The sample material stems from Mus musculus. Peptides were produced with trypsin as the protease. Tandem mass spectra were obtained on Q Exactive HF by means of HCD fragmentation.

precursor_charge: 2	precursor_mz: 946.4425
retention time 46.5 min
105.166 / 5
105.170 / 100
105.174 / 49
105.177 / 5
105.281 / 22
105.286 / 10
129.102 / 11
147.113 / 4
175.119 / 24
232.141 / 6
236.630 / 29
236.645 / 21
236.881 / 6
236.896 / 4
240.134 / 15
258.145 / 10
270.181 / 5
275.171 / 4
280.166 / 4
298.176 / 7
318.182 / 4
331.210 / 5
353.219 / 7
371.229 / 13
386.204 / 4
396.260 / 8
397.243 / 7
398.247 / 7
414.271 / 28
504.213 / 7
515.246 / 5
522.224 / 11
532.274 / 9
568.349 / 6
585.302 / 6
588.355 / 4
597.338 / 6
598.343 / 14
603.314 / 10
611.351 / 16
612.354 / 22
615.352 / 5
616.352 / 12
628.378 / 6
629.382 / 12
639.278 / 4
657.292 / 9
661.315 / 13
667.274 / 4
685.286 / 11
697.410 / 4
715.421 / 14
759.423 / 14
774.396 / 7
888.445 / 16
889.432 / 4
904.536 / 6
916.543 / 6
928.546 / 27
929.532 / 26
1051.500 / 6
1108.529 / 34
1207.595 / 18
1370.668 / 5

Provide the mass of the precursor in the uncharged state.
It is 1890.870 Da, since (m/z − 1.00728) × 2 gives that value.

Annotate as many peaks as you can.
147.113 y1 | 275.171 y2 | 532.274 y4 | 661.315 y5 | 774.396 y6 | 888.445 y7 | 1051.500 y8 | 1108.529 y9 | 1207.595 y10 | 1370.668 y11 | 258.145 b2 | 371.229 b3 | 522.224 b4 | 685.286 b5 | 129.102 y1-18 | 386.204 y3-18 | 515.246 y4-17 | 240.134 b2-18 | 353.219 b3-18 | 504.213 b4-18 | 667.274 b5-18 | 657.292 a5

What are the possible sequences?
EKLC[+47.9847]YVGYNIEQEQK - 0.90

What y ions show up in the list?
y1, y2, y4, y5, y6, y7, y8, y9, y10 and y11.

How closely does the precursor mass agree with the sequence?
The calculated m/z is 946.4407, so the error is +1.9 ppm.

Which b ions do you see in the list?
b2, b3, b4 and b5.

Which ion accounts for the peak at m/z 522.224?
Assignment for m/z 522.224: b4, i.e. the first 4 residues (EKLC), charge 1+.